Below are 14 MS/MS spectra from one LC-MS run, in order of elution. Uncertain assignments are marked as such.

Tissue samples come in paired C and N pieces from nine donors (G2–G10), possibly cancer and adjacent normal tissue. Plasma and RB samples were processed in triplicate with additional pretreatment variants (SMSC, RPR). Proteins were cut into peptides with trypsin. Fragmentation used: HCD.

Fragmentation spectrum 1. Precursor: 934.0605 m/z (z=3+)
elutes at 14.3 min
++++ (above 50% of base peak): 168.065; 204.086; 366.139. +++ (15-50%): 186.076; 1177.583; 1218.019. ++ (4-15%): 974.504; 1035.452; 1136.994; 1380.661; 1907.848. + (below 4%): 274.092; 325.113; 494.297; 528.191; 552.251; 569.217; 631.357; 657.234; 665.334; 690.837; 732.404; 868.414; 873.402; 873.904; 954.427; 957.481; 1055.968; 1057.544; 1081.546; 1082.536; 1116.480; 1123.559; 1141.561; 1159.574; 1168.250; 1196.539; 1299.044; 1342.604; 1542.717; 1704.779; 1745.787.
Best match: N[Glycan:HexNAc5Hex5]QTHAIYK - 90%
Precursor error: +0.2 ppm | Explained intensity: 77%
Fragment matches: y4 = 494.297; y5 +H = 631.357; y6 +T = 732.404; b5 = 552.251; b6 +I = 665.334; oxonium HexNAc-2H2O = 168.065; oxonium HexNAc-H2O = 186.076; oxonium HexNAc = 204.086; oxonium HexHexNAc = 366.139; oxonium Hex2HexNAc = 528.191; Y2 2+ = 690.837; Y0 = 974.504; Y1 = 1177.583; Y2 = 1380.661; Y3 = 1542.717; Y4 = 1704.779

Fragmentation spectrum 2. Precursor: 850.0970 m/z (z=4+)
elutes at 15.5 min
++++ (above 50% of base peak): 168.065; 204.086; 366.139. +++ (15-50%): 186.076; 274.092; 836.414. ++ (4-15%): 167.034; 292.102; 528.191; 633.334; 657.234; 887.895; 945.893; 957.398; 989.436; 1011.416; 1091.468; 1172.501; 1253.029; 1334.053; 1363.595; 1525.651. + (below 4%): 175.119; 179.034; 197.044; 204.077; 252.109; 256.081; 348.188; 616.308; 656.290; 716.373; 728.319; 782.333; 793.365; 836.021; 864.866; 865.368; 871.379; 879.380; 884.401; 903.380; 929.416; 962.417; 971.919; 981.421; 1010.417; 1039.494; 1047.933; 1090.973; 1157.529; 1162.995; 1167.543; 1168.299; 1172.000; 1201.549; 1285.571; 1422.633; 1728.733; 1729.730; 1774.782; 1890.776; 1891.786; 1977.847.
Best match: NHTHGAC[Carbamidomethyl]LVEC[Carbamidomethyl]PSHR with an N-glycan of about 1623 Da, composition not settled - 90%
Fragment matches: y1 +R = 175.119; y5 = 656.290; y7 +VE = 884.401; y9 +C[Carbamidomethyl]L = 1157.529; y11 +GA = 1285.571; y12 +H = 1422.633; b2 +NH = 252.109; oxonium HexNAc-2H2O = 168.065; oxonium HexNAc-H2O = 186.076; oxonium HexNAc = 204.086; oxonium HexHexNAc = 366.139; oxonium Hex2HexNAc = 528.191; Y0 2+ = 887.895; Y1 2+ = 989.436; Y2 2+ = 1090.973; Y3 2+ = 1172.000; Y4 2+ = 1253.029; Y5 2+ = 1334.053; Y0 = 1774.782; Y1 = 1977.847; Y2 2+ isotope = 1091.468; Y3 2+ isotope = 1172.501

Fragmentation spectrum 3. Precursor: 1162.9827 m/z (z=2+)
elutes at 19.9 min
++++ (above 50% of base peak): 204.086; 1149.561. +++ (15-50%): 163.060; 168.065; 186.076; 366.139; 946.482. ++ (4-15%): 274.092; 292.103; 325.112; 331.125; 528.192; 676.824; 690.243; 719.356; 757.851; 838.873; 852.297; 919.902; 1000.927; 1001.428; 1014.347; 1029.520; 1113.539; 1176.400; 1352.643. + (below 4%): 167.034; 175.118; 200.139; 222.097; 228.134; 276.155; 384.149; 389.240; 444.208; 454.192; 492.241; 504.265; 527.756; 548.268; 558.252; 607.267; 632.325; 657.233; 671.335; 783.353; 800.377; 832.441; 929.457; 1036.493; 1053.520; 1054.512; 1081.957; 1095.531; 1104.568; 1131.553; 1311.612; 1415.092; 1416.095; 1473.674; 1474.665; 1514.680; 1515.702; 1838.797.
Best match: NISQDLEK plus an N-glycan near 1378 Da; its composition is open - 90%
Fragment matches: y2 +EK = 276.155; y3 +L = 389.240; y4 +D = 504.265; y5 +Q = 632.325; y6 +S = 719.356; y7 +I = 832.441; b2 +NI = 228.134; b5 +SQD = 558.252; b6 +L = 671.335; b7 +E = 800.377; b7-NH3 = 783.353; a2 = 200.139; oxonium HexNAc-2H2O = 168.065; oxonium HexNAc-H2O = 186.076; oxonium HexNAc = 204.086; oxonium HexHexNAc = 366.139; oxonium Hex2HexNAc = 528.192; Y2 2+ = 676.824; Y3 2+ = 757.851; Y4 2+ = 838.873; Y5 2+ = 919.902; Y0 = 946.482; Y1 = 1149.561; Y2 = 1352.643; Y5 = 1838.797; int. SQD = 331.125; int. ISQD = 444.208

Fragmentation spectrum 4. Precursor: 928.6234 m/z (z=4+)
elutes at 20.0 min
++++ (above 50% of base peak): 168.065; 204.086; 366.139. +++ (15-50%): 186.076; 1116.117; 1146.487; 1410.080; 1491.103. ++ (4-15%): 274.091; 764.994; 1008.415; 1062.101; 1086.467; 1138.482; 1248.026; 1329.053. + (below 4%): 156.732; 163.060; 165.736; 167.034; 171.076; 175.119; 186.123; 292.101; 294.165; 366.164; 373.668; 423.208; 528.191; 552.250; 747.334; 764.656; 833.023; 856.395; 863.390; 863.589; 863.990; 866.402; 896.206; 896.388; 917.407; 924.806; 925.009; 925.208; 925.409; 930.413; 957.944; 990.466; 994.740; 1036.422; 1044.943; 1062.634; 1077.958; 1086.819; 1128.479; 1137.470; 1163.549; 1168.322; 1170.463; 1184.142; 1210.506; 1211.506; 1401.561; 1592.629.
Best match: RHEEGHMLNC[Carbamidomethyl]TC[Carbamidomethyl]FGQGR plus an N-glycan near 1623 Da; its composition is open - 90%
Fragment matches: y1 +R = 175.119; b2 +RH = 294.165; b3 +E = 423.208; b4 +E = 552.250; b6 2+ +GH = 373.668; oxonium HexNAc-2H2O = 168.065; oxonium HexNAc-H2O = 186.076; oxonium HexNAc = 204.086; oxonium HexHexNAc = 366.139; oxonium Hex2HexNAc = 528.191; Y1 3+ = 764.656; Y0 2+ = 1044.943; Y1 2+ = 1146.487; Y2 2+ = 1248.026; Y3 2+ = 1329.053; Y4 2+ = 1410.080; Y5 2+ = 1491.103; Y1 3+ isotope = 764.994

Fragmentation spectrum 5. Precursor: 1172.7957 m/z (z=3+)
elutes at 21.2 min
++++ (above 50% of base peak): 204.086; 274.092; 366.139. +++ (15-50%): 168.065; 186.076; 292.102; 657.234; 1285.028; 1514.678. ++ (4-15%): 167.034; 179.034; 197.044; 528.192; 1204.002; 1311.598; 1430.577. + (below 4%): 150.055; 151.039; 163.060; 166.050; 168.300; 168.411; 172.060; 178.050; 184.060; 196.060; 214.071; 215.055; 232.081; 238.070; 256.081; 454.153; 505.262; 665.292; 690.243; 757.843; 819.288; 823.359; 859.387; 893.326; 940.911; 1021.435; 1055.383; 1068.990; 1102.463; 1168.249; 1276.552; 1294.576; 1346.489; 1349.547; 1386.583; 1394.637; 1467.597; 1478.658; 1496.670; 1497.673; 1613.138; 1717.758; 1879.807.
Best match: FLNN[Glycan:HexNAc4Hex5NeuAc2]GTC[Carbamidomethyl]TAEGK - 90%
Precursor error: +0.1 ppm | Explained intensity: 80%
Fragment matches: y5 = 505.262; y6 +C[Carbamidomethyl] = 665.292; y8 +GT = 823.359; oxonium HexNAc-2H2O = 168.065; oxonium HexNAc-H2O = 186.076; oxonium HexNAc = 204.086; oxonium NeuAc-H2O = 274.092; oxonium NeuAc = 292.102; oxonium HexHexNAc = 366.139; oxonium Hex2HexNAc = 528.192; oxonium HexHexNAcNeuAc = 657.234; Y1 2+ = 757.843; Y2 2+ = 859.387; Y4 2+ = 1021.435; Y5 2+ = 1102.463; Y0 = 1311.598; Y1 = 1514.678; Y2 = 1717.758; Y3 = 1879.807

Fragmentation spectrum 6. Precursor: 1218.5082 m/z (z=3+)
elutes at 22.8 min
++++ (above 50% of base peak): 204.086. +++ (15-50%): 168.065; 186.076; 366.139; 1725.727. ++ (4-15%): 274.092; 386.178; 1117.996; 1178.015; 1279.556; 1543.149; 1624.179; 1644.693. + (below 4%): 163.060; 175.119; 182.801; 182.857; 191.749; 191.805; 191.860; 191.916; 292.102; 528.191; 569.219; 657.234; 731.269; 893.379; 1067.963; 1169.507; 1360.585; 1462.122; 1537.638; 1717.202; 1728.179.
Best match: RNDAGSYEC[Carbamidomethyl]EIQNPASANR with an N-glycan of about 1502 Da, composition not settled - 90%
Fragment matches: y1 +R = 175.119; b3 +RND = 386.178; b8 = 893.379; b13 = 1537.638; oxonium HexNAc-2H2O = 168.065; oxonium HexNAc-H2O = 186.076; oxonium HexNAc = 204.086; oxonium HexHexNAc = 366.139; oxonium Hex2HexNAc = 528.191; Y1 2+ = 1178.015; Y2 2+ = 1279.556; Y3 2+ = 1360.585

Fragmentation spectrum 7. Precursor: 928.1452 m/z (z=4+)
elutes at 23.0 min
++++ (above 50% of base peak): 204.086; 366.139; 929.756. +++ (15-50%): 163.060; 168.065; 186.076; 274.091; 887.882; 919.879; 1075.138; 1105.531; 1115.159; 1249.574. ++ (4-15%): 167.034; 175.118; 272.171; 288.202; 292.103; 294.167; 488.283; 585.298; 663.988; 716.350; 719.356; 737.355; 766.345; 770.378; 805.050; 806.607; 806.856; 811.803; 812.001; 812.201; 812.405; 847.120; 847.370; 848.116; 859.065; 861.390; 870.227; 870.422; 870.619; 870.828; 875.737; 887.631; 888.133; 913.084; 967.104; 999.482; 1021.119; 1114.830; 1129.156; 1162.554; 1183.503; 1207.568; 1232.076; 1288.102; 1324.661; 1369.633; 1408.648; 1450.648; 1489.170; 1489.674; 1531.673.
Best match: HRPTAGAFNHSDLDAELR with an N-glycan of about 1703 Da, composition not settled - 90%
Fragment matches: y1 +R = 175.118; y2 +L = 288.202; y4 +AE = 488.283; b2 +HR = 294.167; y5-H2O = 585.298; y12-H2O = 1369.633; oxonium HexNAc-2H2O = 168.065; oxonium HexNAc-H2O = 186.076; oxonium HexNAc = 204.086; oxonium HexHexNAc = 366.139; Y1 3+ = 737.355; Y2 3+ = 805.050; Y3 3+ = 859.065; Y4 3+ = 913.084; Y5 3+ = 967.104; Y1 2+ = 1105.531; Y3 2+ = 1288.102

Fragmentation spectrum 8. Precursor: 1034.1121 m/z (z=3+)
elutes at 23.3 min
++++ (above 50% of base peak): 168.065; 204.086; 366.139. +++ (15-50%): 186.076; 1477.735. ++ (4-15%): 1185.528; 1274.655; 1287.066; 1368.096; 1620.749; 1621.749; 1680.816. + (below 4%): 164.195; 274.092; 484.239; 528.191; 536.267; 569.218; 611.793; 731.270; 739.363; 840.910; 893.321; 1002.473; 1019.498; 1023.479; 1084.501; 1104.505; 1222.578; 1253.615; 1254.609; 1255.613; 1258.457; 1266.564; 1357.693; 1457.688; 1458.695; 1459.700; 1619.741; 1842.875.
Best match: none found

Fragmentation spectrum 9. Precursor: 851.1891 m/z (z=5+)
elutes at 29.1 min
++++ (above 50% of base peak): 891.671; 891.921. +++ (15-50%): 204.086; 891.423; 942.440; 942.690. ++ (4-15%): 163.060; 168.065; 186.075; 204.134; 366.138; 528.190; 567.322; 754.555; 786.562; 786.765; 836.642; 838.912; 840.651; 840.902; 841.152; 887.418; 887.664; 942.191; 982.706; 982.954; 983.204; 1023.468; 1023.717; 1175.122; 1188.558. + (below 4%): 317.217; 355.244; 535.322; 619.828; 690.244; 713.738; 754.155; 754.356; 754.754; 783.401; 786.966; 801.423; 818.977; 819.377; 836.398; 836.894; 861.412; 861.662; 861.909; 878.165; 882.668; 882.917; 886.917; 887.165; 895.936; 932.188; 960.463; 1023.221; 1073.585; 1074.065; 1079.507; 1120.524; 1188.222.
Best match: VVRPDSELGERPPEDN[Glycan:HexNAc2Hex3]QSFQYDHEAFLGK - 90%
Precursor error: +1.5 ppm | Explained intensity: 85%
Fragment matches: y2 +GK = 204.134; y3 +L = 317.217; y5 +AF = 535.322; y7 +HE = 801.423; y9 +YD = 1079.507; b3 +VVR = 355.244; b5 +PD = 567.322; b7 +SE = 783.401; b11 2+ = 619.828; b15 2+ = 838.912; b16 2+ +N = 895.936; b16-NH3 2+ = 887.418; oxonium HexNAc-2H2O = 168.065; oxonium HexNAc-H2O = 186.075; oxonium HexNAc = 204.086; oxonium HexHexNAc = 366.138; oxonium Hex2HexNAc = 528.190; Y0 4+ = 840.651; Y1 4+ = 891.423; Y2 4+ = 942.191; Y3 4+ = 982.706; Y4 4+ = 1023.221; Y0 3+ = 1120.524; Y1 3+ = 1188.222; Y0 4+ isotope = 840.902; Y0 4+ 2nd isotope = 841.152; Y1 4+ isotope = 891.671; Y1 4+ 2nd isotope = 891.921; Y2 4+ isotope = 942.440; Y2 4+ 2nd isotope = 942.690; Y3 4+ isotope = 982.954; Y3 4+ 2nd isotope = 983.204; Y4 4+ isotope = 1023.468; Y4 4+ 2nd isotope = 1023.717; Y1 3+ isotope = 1188.558

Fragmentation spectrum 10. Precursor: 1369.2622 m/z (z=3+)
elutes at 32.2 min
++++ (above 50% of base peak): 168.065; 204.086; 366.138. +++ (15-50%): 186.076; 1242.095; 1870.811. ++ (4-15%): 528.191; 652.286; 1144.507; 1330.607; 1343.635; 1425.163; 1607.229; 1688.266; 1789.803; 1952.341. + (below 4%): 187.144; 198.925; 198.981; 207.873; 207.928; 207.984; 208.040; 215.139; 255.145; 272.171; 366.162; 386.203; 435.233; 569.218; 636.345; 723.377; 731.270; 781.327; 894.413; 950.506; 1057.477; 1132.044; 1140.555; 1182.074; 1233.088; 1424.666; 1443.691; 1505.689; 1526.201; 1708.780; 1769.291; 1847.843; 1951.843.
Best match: TINGIHSN[Glycan:HexNAc5Hex5]ISVSYLEGC[Carbamidomethyl]YPR - 90%
Precursor error: +0.8 ppm | Explained intensity: 79%
Fragment matches: y2 +PR = 272.171; y3 +Y = 435.233; y5 +GC[Carbamidomethyl] = 652.286; y6 +E = 781.327; y7 +L = 894.413; y8 +Y = 1057.477; y9 +S = 1144.507; y11 +SV = 1330.607; y12 +I = 1443.691; b2 +TI = 215.139; b4 +NG = 386.203; b6 +IH = 636.345; b7 +S = 723.377; b9 +NI = 950.506; y2-NH3 = 255.145; a2 = 187.144; oxonium HexNAc-2H2O = 168.065; oxonium HexNAc-H2O = 186.076; oxonium HexNAc = 204.086; oxonium HexHexNAc = 366.138; oxonium Hex2HexNAc = 528.191; Y0 2+ = 1140.555; Y1 2+ = 1242.095; Y2 2+ = 1343.635; Y3 2+ = 1424.666; Y4 2+ = 1505.689; Y3 2+ isotope = 1425.163

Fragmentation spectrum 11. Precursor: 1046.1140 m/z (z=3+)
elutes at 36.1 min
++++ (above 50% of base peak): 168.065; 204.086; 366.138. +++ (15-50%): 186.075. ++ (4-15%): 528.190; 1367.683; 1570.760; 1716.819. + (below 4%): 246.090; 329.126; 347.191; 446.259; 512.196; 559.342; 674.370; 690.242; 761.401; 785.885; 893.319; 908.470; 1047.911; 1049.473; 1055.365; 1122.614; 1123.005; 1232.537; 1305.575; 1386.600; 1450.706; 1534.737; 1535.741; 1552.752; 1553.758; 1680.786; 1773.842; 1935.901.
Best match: N[Glycan:HexNAc4Hex5Fuc1]MTLFSDLVAEK - 90%
Precursor error: +0.1 ppm | Explained intensity: 93%
Fragment matches: y3 +AEK = 347.191; y4 +V = 446.259; y5 +L = 559.342; y6 +D = 674.370; y7 +S = 761.401; y8 +F = 908.470; b2 +NM = 246.090; b3-H2O = 329.126; oxonium HexNAc-2H2O = 168.065; oxonium HexNAc-H2O = 186.075; oxonium HexNAc = 204.086; oxonium HexHexNAc = 366.138; oxonium HexHexNAcFuc = 512.196; oxonium Hex2HexNAc = 528.190; Y1 2+ = 785.885; Y4 2+ = 1049.473; Y0 = 1367.683; Y1 = 1570.760; Y1+Fuc = 1716.819; Y2 = 1773.842; Y3 = 1935.901

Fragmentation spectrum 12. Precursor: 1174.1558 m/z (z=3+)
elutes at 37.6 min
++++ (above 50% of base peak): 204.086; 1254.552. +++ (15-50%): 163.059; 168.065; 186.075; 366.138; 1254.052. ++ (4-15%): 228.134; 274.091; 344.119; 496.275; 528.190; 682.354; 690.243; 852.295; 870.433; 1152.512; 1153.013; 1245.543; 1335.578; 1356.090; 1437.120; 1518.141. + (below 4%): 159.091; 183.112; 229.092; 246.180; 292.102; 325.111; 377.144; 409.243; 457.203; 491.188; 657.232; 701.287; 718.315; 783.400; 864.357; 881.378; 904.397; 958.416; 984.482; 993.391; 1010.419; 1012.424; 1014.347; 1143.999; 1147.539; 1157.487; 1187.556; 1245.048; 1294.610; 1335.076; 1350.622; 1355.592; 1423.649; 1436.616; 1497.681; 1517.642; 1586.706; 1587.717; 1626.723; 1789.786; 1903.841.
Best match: INNDFNYEFYNSTWSYVK plus an N-glycan near 1216 Da; its composition is open - 90%
Fragment matches: y2 +VK = 246.180; y3 +Y = 409.243; y4 +S = 496.275; y5 +W = 682.354; y6 +T = 783.400; y7 +S = 870.433; y8 +N = 984.482; y9 +Y = 1147.539; y10 +F = 1294.610; y11 +E = 1423.649; y12 +Y = 1586.706; b2 +IN = 228.134; b4 +ND = 457.203; b6 +FN = 718.315; b7 +Y = 881.378; b8 +E = 1010.419; b9 +F = 1157.487; b6-NH3 = 701.287; b7-NH3 = 864.357; b8-NH3 = 993.391; oxonium HexNAc-2H2O = 168.065; oxonium HexNAc-H2O = 186.075; oxonium HexNAc = 204.086; oxonium HexHexNAc = 366.138; oxonium Hex2HexNAc = 528.190; Y0 2+ = 1152.512; Y1 2+ = 1254.052; Y2 2+ = 1355.592; Y3 2+ = 1436.616; Y4 2+ = 1517.642; int. NN = 229.092; int. NND = 344.119; int. NDF = 377.144; int. NNDF = 491.188; W immonium = 159.091; Y0 2+ isotope = 1153.013; Y1 2+ isotope = 1254.552; Y2 2+ isotope = 1356.090; Y3 2+ isotope = 1437.120; Y4 2+ isotope = 1518.141; y12 isotope = 1587.717

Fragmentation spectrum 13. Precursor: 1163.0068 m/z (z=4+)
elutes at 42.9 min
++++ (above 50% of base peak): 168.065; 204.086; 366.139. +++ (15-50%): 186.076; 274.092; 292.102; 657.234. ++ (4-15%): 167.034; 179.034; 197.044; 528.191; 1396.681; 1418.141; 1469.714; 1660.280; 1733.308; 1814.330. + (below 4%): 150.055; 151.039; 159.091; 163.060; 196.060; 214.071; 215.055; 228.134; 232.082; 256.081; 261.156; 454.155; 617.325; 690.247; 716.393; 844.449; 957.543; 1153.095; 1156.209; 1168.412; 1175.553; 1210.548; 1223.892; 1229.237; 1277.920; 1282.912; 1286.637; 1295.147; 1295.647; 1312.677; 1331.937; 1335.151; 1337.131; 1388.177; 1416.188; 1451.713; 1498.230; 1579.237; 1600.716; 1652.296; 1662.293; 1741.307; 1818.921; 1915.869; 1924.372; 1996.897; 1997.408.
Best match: LN[Glycan:HexNAc4Hex5Fuc1NeuAc1]WTAADNAYEHFVIQVQEVNK - 90%
Precursor error: -0.6 ppm | Explained intensity: 80%
Fragment matches: y2 +NK = 261.156; y5 +QEV = 617.325; y6 +V = 716.393; y7 +Q = 844.449; y8 +I = 957.543; b2 +LN = 228.134; oxonium HexNAc-2H2O = 168.065; oxonium HexNAc-H2O = 186.076; oxonium HexNAc = 204.086; oxonium NeuAc-H2O = 274.092; oxonium NeuAc = 292.102; oxonium HexHexNAc = 366.139; oxonium Hex2HexNAc = 528.191; oxonium HexHexNAcNeuAc = 657.234; Y0 2+ = 1295.147; Y1 2+ = 1396.681; Y1+Fuc 2+ = 1469.714; Y2 2+ = 1498.230; Y3 2+ = 1579.237; Y4 2+ = 1660.280; Y5 2+ = 1741.307; W immonium = 159.091; Y0 2+ isotope = 1295.647

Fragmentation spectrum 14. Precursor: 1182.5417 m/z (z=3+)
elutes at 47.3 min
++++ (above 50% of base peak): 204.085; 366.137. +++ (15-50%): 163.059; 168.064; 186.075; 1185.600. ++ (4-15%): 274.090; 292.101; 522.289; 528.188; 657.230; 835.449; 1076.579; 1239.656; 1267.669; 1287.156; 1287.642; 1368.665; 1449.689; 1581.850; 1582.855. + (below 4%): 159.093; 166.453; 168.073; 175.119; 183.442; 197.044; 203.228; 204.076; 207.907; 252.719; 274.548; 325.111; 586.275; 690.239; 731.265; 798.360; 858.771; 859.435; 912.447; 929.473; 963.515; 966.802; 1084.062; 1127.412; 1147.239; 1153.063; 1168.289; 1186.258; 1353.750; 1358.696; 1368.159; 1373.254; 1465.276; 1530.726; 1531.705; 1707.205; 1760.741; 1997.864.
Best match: TGEANLTQIYLQEALDFIK plus an N-glycan near 1378 Da; its composition is open - 90%
Fragment matches: y4 = 522.289; y7 +EAL = 835.449; y8 +Q = 963.515; y9 +L = 1076.579; y10 +Y = 1239.656; y13 +TQI = 1581.850; b6 = 586.275; b8-NH3 = 798.360; oxonium HexNAc-2H2O = 168.064; oxonium HexNAc-H2O = 186.075; oxonium HexNAc = 204.085; oxonium HexHexNAc = 366.137; oxonium Hex2HexNAc = 528.188; Y3 3+ = 912.447; Y0 2+ = 1084.062; Y1 2+ = 1185.600; Y2 2+ = 1287.156; Y3 2+ = 1368.159; Y3 2+ isotope = 1368.665; y13 isotope = 1582.855